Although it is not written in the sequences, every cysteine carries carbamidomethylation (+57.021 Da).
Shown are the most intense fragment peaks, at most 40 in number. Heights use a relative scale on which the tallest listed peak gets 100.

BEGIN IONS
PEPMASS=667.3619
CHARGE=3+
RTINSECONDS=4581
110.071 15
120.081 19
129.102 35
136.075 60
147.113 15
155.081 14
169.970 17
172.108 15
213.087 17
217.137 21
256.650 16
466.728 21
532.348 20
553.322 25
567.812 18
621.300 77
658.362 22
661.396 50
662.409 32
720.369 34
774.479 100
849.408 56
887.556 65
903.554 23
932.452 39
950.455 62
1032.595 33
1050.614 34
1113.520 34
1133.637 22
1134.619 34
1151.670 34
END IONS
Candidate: RFTTDVETYIIESGLKK 99%
Modified residues: none; Elemental formula: C90H146N22O29; Precursor error: +0.6 ppm; Intensity explained: 73%; Bonds covered: 9 of 16; Protein: Transmembrane protein (TGME49_212300, S8G5E3); Position in protein: 169-185; Order taken from the database: R1-D5, S13-K16
Marked peaks: [(120.08, "immonium F"), (129.10, "y1-H2O"), (136.08, "immonium Y"), (147.11, "y1"), (466.73, "b8-H2O++"), (532.35, "y5"), (621.30, "b5"), (661.40, "y6"), (720.37, "b6"), (774.48, "y7"), (849.41, "b7"), (887.56, "y8"), (932.45, "b8-H2O"), (950.46, "b8"), (1032.60, "y9-H2O"), (1050.61, "y9"), (1113.52, "b9"), (1151.67, "y10")]

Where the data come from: The sample material stems from Toxoplasma gondii ME49. Recorded for this sample: strain: ME49; extract: in-gel tryptic digest. Protein digestion was performed with trypsin. Instrument used: Orbitrap Eclipse.